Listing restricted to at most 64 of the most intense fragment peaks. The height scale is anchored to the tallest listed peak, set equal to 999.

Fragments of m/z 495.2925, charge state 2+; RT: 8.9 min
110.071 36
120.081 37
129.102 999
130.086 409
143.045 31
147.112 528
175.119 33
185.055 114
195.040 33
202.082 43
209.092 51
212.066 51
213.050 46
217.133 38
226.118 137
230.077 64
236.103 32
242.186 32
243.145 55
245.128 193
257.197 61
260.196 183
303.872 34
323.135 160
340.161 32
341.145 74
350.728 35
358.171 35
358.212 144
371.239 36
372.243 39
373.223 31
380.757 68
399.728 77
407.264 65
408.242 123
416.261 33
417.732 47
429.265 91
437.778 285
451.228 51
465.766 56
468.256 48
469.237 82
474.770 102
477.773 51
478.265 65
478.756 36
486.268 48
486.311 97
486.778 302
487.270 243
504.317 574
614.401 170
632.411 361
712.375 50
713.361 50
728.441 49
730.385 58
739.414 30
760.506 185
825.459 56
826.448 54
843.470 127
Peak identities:
y1 147.112
y2 260.196
y3 407.264
y4 504.317
y5 632.411
y6 760.506
y6++ 380.757
y7++ 437.778
b2 230.077
b3 358.171
b4 486.268
b6 730.385
b7 843.470
y1-H2O 129.102
y1-NH3 130.086
y2-H2O 242.186
y6-NH3++ 372.243
y7-NH3++ 429.265
b2-H2O 212.066
b2-NH3 213.050
b3-H2O 340.161
b3-NH3 341.145
b4-H2O 468.256
b4-NH3 469.237
b6-H2O 712.375
b6-NH3 713.361
b7-H2O 825.459
b7-NH3 826.448
a2 202.082
parent-NH3++ 486.778
int(PF-CO) 217.133
int(NK) 243.145
int(PF) 245.128
int(KK) 257.197
int(PFI) 358.212
int(NKK) 371.239
int(KPF) 373.223
imm. F 120.081
Ranked matches: {"DNKKPFIK": "99%"}
Share of listed intensity explained: 75%
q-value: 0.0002
Protein: Short-chain specific acyl-CoA dehydrogenase, mitochondrial (ACADS, P16219)
Residues whose order the peaks leave open: none

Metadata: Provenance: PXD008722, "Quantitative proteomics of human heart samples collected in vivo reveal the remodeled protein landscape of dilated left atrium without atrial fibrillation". Source organism: Homo sapiens. Sample conditions: material: right atrium biopsy; clinical group: mitral valve regurgitation; fraction: 3. Protease: trypsin. The instrument in this experiment was Q Exactive; ions were fragmented by HCD.